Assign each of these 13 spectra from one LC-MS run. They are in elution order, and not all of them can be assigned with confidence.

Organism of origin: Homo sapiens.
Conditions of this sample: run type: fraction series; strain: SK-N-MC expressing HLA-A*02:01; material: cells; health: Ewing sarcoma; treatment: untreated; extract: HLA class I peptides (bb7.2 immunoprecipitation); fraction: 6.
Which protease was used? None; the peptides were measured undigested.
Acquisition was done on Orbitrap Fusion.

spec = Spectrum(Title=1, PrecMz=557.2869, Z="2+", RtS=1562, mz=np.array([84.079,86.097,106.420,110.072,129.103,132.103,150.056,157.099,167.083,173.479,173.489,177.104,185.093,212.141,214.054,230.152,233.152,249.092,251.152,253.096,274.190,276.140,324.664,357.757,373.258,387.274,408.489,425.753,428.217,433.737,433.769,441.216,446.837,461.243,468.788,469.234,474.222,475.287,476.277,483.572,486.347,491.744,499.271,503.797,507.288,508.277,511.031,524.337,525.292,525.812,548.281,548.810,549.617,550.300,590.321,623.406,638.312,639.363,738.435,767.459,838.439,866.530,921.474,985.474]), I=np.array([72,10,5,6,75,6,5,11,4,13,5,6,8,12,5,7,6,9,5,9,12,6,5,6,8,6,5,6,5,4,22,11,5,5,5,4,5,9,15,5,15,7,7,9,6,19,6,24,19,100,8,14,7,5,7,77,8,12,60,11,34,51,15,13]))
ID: KM(+15.99)FTKNDTL (probable, 90%)
Backbone bonds with an ion: 5 of 8 | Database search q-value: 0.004 | Neutral mass: 1112.559 Da
Identified fragments: 86.097 imm L/I | 132.103 y1 | 212.141 b2-CH4SO | 233.152 y2 | 276.140 b2 | 441.216 b7²⁺ | 491.744 b8²⁺ | 525.292 parent-CH4SO²⁺ | 548.281 parent-H2O²⁺ | 590.321 y5 | 838.439 y7 | 921.474 y8-CH4SO | 985.474 y8

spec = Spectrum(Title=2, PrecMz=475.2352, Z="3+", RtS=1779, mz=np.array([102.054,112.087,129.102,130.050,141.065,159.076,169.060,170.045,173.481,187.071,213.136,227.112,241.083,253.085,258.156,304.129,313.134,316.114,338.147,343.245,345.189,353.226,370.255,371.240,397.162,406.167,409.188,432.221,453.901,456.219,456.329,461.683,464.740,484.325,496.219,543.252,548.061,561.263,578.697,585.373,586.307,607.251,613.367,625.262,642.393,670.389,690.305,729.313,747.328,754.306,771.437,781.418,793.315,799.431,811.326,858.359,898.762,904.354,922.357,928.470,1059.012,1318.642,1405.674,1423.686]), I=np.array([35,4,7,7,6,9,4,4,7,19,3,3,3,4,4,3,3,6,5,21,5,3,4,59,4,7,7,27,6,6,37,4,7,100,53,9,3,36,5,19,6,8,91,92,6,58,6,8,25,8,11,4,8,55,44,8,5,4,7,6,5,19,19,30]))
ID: RTLLEGEESRM(+15.99)S (secure, 99%)
Backbone bonds with an ion: 10 of 11 | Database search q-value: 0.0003 | Neutral mass: 1422.684 Da
Identified fragments: 102.054 imm E | 112.087 imm R-NH3 | 159.076 internal EG-CO | 169.060 internal EG-H2O | 187.071 internal EG | 253.085 y2 | 258.156 b2 | 304.129 y5-H2O²⁺ | 313.134 y5²⁺ | 316.114 internal EGE | 343.245 a3 | 345.189 y3-CH4SO | 353.226 b3-H2O | 371.240 b3 | 397.162 y7-H2O²⁺ | 406.167 y7²⁺ | 409.188 y3 | 432.221 y4-CH4SO | 453.901 parent-CH4SO³⁺ | 456.329 a4 | 461.683 y8-H2O²⁺ | 464.740 b8²⁺ | 484.325 b4 | 496.219 y4 | 561.263 y5-CH4SO | 585.373 a5 | 586.307 b10²⁺ | 607.251 y5-H2O | 613.367 b5 | 625.262 y5 | 642.393 a6 | 670.389 b6 | 690.305 y6-CH4SO | 747.328 y7-CH4SO | 754.306 y6 | 771.437 a7 | 781.418 b7-H2O | 793.315 y7-H2O | 799.431 b7 | 811.326 y7 | 922.357 y8-H2O | 928.470 b8 | 1318.642 b11 | 1423.686 parent

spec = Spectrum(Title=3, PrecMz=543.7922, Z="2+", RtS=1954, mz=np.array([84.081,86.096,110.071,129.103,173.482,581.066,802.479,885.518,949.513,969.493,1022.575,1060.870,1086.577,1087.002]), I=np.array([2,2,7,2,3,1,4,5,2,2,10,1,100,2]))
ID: HM(+15.99)IRSLQSV (probable, 90%)
Backbone bonds with an ion: 3 of 8 | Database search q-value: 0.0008 | Neutral mass: 1085.570 Da
Identified fragments: 86.096 imm L/I | 110.071 imm H | 802.479 y7 | 885.518 y8-CH4SO | 949.513 y8 | 969.493 b8 | 1086.577 parent

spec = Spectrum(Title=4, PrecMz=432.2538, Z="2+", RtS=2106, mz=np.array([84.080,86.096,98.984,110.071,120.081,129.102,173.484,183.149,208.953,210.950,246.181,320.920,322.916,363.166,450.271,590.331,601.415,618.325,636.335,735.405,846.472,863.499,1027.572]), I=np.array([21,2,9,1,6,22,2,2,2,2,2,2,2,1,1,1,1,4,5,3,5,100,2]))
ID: KVADGFKV (probable, 90%)
Backbone bonds with an ion: 4 of 7 | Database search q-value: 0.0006 | Neutral mass: 862.493 Da
Identified fragments: 84.080 imm K-NH3 | 120.081 imm F | 246.181 y2 | 450.271 y4 | 590.331 a6 | 618.325 b6 | 636.335 y6 | 735.405 y7 | 863.499 parent

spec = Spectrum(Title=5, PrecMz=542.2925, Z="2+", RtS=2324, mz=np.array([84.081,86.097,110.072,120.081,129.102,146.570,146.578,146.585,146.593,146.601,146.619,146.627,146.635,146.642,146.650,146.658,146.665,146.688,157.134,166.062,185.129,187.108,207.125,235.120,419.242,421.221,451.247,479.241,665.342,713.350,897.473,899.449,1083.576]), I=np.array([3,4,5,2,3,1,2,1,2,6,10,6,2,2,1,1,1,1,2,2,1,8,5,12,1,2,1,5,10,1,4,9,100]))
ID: LAPHPFPHPA (probable, 90%)
Backbone bonds with an ion: 4 of 9 | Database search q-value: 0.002 | Neutral mass: 1082.570 Da
Identified fragments: 86.097 imm L/I | 110.072 imm H | 120.081 imm F | 157.134 a2 | 185.129 b2 | 187.108 y2 | 419.242 b4 | 421.221 y4 | 479.241 internal PHPF | 665.342 y6 | 713.350 internal PHPFPH | 897.473 b8 | 899.449 y8 | 1083.576 parent

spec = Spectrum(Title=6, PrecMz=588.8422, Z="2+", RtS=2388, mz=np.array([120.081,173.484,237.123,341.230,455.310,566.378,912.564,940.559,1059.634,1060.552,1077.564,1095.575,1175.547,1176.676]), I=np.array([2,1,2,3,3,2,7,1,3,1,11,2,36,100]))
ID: RIAPKSTSVFA (probable, 90%)
Backbone bonds with an ion: 3 of 10 | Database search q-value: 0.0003 | Neutral mass: 1175.670 Da
Identified fragments: 120.081 imm F | 237.123 y2 | 341.230 b3 | 566.378 b5 | 912.564 a9 | 940.559 b9 | 1176.676 parent

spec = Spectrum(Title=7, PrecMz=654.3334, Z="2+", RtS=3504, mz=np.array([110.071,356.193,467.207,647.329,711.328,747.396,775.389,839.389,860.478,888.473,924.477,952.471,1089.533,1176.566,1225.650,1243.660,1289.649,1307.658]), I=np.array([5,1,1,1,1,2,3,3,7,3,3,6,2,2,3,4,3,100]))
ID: RM(+15.99)YPFQIHSI (probable, 90%)
Backbone bonds with an ion: 6 of 9 | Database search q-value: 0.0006 | Neutral mass: 1306.652 Da
Identified fragments: 110.071 imm H | 356.193 y3 | 467.207 b3 | 647.329 b5-CH4SO | 711.328 b5 | 775.389 b6-CH4SO | 839.389 b6 | 888.473 b7-CH4SO | 924.477 a7 | 952.471 b7 | 1089.533 b8 | 1176.566 b9 | 1307.658 parent

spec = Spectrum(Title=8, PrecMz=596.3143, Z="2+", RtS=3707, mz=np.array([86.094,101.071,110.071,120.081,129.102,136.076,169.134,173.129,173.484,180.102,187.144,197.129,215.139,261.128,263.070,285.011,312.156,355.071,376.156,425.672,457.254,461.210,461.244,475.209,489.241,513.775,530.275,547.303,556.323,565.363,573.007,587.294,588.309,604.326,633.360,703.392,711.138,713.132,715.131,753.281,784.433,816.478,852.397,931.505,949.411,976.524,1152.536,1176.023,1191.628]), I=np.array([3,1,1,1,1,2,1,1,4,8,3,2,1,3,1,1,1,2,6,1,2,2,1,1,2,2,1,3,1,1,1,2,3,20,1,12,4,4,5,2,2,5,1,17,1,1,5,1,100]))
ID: LM(+15.99)DLVGPQRF (secure, 99%)
Backbone bonds with an ion: 6 of 9 | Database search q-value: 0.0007 | Neutral mass: 1190.614 Da
Identified fragments: 101.071 imm Q | 120.081 imm F | 197.129 b2-CH4SO | 261.128 b2 | 312.156 b3-CH4SO | 376.156 b3 | 457.254 y8-H2O²⁺ | 461.244 a4 | 489.241 b4 | 513.775 b9²⁺ | 530.275 y4-NH3 | 547.303 y4 | 587.294 y5-NH3 | 588.309 b5 | 604.326 y5 | 703.392 y6 | 816.478 y7 | 931.505 y8 | 1191.628 parent

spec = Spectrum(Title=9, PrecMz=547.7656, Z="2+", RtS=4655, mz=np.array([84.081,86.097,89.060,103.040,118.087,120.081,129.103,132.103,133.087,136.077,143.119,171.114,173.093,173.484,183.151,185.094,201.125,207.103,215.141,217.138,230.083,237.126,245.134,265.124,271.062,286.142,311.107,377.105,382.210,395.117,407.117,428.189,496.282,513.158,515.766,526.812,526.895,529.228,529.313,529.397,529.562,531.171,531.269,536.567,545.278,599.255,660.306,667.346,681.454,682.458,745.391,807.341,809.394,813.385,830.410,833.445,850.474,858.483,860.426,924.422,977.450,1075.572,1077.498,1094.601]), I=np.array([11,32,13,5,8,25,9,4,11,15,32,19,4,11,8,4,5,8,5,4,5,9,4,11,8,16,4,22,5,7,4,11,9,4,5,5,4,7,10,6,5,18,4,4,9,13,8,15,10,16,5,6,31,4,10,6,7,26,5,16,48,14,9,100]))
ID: AVDPLGNYM(+15.99)V (secure, 99%)
Backbone bonds with an ion: 6 of 9 | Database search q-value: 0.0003 | Neutral mass: 1093.517 Da
Identified fragments: 86.097 imm L/I | 118.087 y1 | 136.077 imm Y | 143.119 a2 | 171.114 b2 | 201.125 y2-CH4SO | 265.124 y2 | 286.142 b3 | 382.210 internal PLGN | 428.189 y3 | 496.282 b5 | 515.766 parent-CH4SO²⁺ | 545.278 internal PLGNY | 599.255 y5 | 667.346 b7 | 745.391 y7-CH4SO | 809.394 y7 | 813.385 b8-NH3 | 830.410 b8 | 860.426 y8-CH4SO | 924.422 y8 | 977.450 b9

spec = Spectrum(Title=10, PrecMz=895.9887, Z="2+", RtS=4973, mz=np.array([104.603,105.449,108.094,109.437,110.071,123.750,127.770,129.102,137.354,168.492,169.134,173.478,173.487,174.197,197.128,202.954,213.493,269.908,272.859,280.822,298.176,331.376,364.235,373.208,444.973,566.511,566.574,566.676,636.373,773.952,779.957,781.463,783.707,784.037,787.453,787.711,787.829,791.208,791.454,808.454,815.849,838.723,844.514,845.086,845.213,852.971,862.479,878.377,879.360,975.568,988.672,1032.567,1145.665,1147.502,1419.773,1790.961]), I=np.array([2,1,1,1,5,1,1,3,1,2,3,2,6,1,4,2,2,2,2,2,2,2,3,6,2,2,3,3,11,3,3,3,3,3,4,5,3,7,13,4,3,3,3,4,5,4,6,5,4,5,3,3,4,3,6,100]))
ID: LLHQDLAALGISDAPVTG (probable, 90%)
Backbone bonds with an ion: 7 of 17 | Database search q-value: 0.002 | Neutral mass: 1789.963 Da
Identified fragments: 110.071 imm H | 364.235 b3 | 373.208 y4 | 791.454 b7 | 862.479 b8 | 975.568 b9 | 1032.567 b10 | 1145.665 b11 | 1790.961 parent

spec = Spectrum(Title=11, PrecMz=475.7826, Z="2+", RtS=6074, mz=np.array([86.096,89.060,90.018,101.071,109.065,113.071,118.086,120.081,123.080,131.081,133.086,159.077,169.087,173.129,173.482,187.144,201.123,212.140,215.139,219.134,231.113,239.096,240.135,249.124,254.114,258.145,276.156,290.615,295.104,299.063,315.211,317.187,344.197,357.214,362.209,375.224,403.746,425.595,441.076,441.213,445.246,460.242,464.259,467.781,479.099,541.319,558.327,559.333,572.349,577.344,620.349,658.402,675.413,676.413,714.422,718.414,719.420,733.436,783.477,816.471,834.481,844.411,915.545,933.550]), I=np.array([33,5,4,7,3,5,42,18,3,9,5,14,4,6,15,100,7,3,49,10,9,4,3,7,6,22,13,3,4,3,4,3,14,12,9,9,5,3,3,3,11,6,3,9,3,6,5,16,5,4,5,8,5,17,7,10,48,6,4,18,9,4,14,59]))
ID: TLFTIVGTV (secure, 99%)
Backbone bonds with an ion: 6 of 8 | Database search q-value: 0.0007 | Neutral mass: 949.551 Da
Identified fragments: 86.096 imm L/I | 118.086 y1 | 120.081 imm F | 131.081 internal GT-CO | 159.077 internal GT | 187.144 a2 | 201.123 y2-H2O | 215.139 b2 | 219.134 y2 | 231.113 internal FT-H2O | 249.124 internal FT | 258.145 y3-H2O | 276.156 y3 | 344.197 b3-H2O | 357.214 y4-H2O | 362.209 b3 | 375.224 y4 | 445.246 b4-H2O | 558.327 b5-H2O | 675.413 b6 | 714.422 b7-H2O | 718.414 y7-H2O

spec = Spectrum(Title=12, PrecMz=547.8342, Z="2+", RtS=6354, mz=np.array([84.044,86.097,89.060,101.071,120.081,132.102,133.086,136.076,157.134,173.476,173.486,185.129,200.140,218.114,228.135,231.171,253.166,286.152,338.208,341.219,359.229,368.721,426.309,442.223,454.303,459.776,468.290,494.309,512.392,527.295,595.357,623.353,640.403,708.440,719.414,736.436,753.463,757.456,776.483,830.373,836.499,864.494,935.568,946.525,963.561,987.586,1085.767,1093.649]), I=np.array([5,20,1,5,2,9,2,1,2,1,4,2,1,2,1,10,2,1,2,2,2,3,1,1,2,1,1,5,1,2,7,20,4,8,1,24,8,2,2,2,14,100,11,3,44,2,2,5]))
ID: (-17.03)-QIIRELQVL (secure, 99%)
Backbone bonds with an ion: 6 of 8 | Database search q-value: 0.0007 | Neutral mass: 1093.654 Da
Identified fragments: 84.044 a1 | 86.097 imm L/I | 101.071 imm Q | 132.102 y1 | 200.140 internal QV-CO | 228.135 internal QV | 231.171 y2 | 286.152 internal RE | 338.208 b3 | 341.219 y3-H2O | 359.229 y3 | 368.721 b6²⁺ | 454.303 y4-H2O | 494.309 b4 | 527.295 internal RELQ | 595.357 a5 | 623.353 b5 | 708.440 a6 | 719.414 b6-NH3 | 736.436 b6 | 757.456 y6 | 836.499 a7 | 864.494 b7 | 935.568 a8 | 963.561 b8

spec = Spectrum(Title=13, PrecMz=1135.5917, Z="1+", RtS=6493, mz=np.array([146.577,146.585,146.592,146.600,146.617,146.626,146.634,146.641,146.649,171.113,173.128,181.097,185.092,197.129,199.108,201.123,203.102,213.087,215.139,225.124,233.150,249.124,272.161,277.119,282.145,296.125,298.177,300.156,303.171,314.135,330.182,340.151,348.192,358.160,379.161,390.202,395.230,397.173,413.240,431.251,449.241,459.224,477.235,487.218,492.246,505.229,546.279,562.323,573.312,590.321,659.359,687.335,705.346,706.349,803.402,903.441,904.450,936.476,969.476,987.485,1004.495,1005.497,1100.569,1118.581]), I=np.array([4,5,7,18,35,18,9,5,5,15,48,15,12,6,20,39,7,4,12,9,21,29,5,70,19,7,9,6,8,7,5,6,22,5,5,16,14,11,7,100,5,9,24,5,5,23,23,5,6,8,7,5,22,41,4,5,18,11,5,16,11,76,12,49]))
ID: SLFELDPTTL (uncertain, 60%); or SIFELDPTTL (uncertain, 40%)
Neutral mass: 1134.584 Da
Identified fragments (first sequence): 173.128 a2 | 201.123 b2 | 215.139 y2-H2O | 233.150 y2 | 282.145 internal PTT-H2O | 296.125 internal DPT-H2O | 300.156 internal PTT | 314.135 internal DPT | 340.151 internal ELD-H2O | 348.192 b3 | 358.160 internal ELD | 390.202 internal LFE | 413.240 y4-H2O | 431.251 y4 | 449.241 a4 | 477.235 b4 | 505.229 internal FELD | 546.279 y5 | 562.323 a5 | 590.321 b5 | 659.359 y6 | 687.335 b6-H2O | 705.346 b6 | 903.441 b8 | 1004.495 b9